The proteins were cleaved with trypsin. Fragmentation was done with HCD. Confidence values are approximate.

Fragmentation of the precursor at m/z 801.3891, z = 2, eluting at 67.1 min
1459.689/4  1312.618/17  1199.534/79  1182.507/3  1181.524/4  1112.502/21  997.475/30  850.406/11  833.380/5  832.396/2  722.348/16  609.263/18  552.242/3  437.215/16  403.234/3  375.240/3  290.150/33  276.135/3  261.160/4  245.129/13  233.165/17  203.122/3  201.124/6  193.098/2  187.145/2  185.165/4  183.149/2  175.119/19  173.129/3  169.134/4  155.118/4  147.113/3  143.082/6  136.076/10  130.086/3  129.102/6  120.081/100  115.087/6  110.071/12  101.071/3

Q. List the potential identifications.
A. AAFISDFQLGDFDR
Estimated probability: 0.99

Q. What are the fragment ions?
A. {"120.08": "F immonium", "1199.53": "y10", "290.15": "b3", "997.48": "y8", "1112.50": "y9", "175.12": "y1", "609.26": "y5", "1312.62": "b12", "233.17": "FI-CO internal", "722.35": "y6", "437.22": "y3", "850.41": "y7", "115.09": "a2", "143.08": "b2", "201.12": "IS internal", "833.38": "y7-NH3", "1181.52": "y10-H2O", "261.16": "FI internal", "1459.69": "y12", "173.13": "IS-CO internal", "375.24": "a4", "552.24": "y4", "101.07": "Q immonium", "403.23": "b4", "276.14": "FQ internal", "1182.51": "y10-NH3", "832.40": "y7-H2O"}